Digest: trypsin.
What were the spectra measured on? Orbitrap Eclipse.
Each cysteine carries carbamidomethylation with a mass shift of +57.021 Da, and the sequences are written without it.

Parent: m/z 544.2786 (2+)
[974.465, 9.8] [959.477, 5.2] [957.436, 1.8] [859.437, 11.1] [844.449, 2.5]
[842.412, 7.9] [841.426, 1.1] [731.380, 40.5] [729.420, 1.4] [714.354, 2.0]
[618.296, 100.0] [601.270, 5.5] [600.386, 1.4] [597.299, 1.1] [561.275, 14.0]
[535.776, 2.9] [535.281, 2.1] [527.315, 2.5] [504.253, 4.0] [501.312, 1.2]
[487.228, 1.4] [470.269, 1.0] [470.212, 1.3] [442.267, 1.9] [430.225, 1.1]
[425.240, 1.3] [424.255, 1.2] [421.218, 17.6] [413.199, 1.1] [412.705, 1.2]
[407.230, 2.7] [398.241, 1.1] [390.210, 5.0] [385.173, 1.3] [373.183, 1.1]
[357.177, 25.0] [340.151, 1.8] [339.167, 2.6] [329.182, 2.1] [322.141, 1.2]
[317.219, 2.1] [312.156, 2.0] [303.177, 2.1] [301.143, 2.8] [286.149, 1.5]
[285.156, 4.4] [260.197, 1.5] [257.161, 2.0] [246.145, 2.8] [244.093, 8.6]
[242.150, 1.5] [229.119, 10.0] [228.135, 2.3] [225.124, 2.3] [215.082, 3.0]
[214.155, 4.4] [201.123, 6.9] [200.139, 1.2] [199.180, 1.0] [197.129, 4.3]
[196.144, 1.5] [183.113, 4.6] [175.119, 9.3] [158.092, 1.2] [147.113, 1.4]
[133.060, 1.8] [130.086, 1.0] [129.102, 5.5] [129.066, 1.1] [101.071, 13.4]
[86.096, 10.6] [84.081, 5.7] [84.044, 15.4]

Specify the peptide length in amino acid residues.
The peptide has 10 residues.

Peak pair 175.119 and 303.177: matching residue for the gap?
The step is 128.058; glutamine (Q) has residue mass 128.059 and matches it.

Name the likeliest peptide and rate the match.
LDQLGGNSQR
Est. probability: 99%

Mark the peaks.
mz,ion
84.044,immonium Q-NH3
86.096,immonium L/I
101.071,immonium Q
158.092,y1-NH3
175.119,y1
201.123,a2
214.155,int(QL-CO)
228.135,int(LGG)
229.119,b2
242.150,int(QL)
244.093,int(DQ)
286.149,y2-NH3
303.177,y2
329.182,a3
339.167,b3-H2O
340.151,b3-NH3
357.177,b3
373.183,y3-NH3
390.210,y3
421.218,y8-H2O++
430.225,y8++
487.228,y4-NH3
504.253,y4
561.275,y5
601.270,y6-NH3
618.296,y6
714.354,y7-NH3
731.380,y7
841.426,y8-H2O
842.412,y8-NH3
859.437,y8
957.436,y9-NH3
974.465,y9

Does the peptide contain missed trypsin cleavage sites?
None present.